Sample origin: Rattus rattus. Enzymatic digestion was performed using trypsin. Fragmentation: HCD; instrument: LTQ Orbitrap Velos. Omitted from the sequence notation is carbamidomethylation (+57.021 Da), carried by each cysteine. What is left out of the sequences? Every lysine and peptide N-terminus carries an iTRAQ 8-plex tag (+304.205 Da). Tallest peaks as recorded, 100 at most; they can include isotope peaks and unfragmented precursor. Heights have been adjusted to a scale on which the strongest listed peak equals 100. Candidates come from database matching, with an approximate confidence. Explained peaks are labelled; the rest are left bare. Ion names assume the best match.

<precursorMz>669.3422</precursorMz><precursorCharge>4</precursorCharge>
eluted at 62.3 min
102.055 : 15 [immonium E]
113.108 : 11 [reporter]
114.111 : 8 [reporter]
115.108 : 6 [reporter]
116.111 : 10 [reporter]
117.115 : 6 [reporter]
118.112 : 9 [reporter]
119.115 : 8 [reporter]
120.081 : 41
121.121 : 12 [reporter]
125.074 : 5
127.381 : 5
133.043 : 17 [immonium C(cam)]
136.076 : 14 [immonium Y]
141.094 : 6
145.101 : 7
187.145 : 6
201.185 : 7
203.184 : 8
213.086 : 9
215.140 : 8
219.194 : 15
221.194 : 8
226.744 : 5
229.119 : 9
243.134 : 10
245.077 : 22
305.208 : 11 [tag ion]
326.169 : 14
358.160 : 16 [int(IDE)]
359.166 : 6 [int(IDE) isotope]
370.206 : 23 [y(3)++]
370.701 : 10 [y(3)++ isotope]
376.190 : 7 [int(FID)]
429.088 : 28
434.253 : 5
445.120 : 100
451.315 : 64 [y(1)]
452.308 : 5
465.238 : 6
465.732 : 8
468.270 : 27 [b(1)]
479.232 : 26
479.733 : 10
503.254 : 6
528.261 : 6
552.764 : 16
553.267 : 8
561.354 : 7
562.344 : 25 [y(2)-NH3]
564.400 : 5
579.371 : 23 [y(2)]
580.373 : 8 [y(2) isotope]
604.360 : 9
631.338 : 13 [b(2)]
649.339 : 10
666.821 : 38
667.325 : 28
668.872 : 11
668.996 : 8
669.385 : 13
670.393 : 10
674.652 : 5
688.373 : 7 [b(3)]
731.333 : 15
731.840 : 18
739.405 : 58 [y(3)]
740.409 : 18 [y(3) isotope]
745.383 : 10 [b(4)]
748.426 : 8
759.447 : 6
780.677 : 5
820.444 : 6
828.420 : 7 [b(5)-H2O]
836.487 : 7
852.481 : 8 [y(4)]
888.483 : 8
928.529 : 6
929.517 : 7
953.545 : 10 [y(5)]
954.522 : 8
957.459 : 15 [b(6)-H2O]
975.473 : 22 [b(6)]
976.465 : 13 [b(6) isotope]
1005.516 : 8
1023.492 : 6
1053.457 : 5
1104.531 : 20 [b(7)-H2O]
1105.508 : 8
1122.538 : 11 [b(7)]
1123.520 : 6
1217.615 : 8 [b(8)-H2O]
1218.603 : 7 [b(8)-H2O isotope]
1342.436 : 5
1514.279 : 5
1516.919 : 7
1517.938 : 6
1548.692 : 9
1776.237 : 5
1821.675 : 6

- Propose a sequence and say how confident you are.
    YYGGTEFIDELETLCQK (prob. 99%)

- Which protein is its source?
  Serine hydroxymethyltransferase (Shmt1, Q6TXG7, Rattus norvegicus), residues 279 to 295.